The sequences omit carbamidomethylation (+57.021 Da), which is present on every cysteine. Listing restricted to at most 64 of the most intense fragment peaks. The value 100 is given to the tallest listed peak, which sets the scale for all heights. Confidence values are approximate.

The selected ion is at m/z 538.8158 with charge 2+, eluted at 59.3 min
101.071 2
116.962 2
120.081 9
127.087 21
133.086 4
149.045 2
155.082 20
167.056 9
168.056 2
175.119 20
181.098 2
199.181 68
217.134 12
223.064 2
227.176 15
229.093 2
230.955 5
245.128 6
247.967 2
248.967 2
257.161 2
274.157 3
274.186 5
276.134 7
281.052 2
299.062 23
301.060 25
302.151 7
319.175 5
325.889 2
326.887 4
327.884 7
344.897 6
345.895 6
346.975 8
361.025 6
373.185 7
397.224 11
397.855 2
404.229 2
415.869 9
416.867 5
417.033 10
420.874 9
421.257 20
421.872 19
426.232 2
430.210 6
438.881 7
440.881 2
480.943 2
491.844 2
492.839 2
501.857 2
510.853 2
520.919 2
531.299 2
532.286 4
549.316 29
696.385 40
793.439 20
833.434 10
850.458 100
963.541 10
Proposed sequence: LLGPFQFVR (confident)
Molecular formula: C53H81N13O11; Monoisotopic mass: 1075.6179 Da; Error: -0.7 ppm; Bonds covered: 8 of 8; Protein match: Probable C-mannosyltransferase DPY19L2 (DPY19L2, Q6NUT2); Residues: 78-86; Taxon: Homo sapiens; Measured neutral mass: 1075.617 Da; Residues the ladder does not order: none
Ions assigned: immonium Q = 101.07 | immonium F = 120.08 | int(GP-CO) = 127.09 | int(GP) = 155.08 | y1 = 175.12 | a2 = 199.18 | int(PF-CO) = 217.13 | b2 = 227.18 | int(PF) = 245.13 | y2-NH3 = 257.16 | y2 = 274.19 | int(FQ) = 276.13 | int(GPF) = 302.15 | y6++ = 397.22 | y3-NH3 = 404.23 | y3 = 421.26 | int(GPFQ) = 430.21 | y4-NH3 = 532.29 | y4 = 549.32 | y5 = 696.39 | y6 = 793.44 | y7-NH3 = 833.43 | y7 = 850.46 | y8 = 963.54

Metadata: The sample analysed here came from Homo sapiens. Experimental condition: material: ejaculated spermatozoa. The fragments were produced by HCD.